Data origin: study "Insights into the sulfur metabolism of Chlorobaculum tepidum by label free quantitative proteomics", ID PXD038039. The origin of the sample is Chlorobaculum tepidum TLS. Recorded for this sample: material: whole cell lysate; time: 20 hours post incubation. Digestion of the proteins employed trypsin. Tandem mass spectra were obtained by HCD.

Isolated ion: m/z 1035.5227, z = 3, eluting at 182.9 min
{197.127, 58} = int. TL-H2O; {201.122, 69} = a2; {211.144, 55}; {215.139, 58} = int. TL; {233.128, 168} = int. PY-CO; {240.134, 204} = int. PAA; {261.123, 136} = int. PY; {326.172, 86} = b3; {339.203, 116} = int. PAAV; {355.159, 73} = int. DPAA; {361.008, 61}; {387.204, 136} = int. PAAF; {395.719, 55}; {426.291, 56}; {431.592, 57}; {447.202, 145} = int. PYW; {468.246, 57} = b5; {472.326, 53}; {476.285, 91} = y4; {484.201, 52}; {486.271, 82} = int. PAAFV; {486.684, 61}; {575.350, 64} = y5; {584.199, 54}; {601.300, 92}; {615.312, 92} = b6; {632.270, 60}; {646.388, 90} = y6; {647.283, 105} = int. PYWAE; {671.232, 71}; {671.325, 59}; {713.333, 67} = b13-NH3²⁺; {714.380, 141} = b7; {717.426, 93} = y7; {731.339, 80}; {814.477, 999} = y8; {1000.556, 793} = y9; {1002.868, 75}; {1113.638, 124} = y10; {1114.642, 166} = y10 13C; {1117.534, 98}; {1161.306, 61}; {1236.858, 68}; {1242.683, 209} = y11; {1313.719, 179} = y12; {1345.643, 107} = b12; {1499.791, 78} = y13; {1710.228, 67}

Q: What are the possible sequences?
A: IDPAAFVKDEQMPYWAEIWPAAVTLSR
Match probability: 0.99
Next best: n/a

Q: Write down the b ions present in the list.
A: b3, b5, b6, b7 and b12.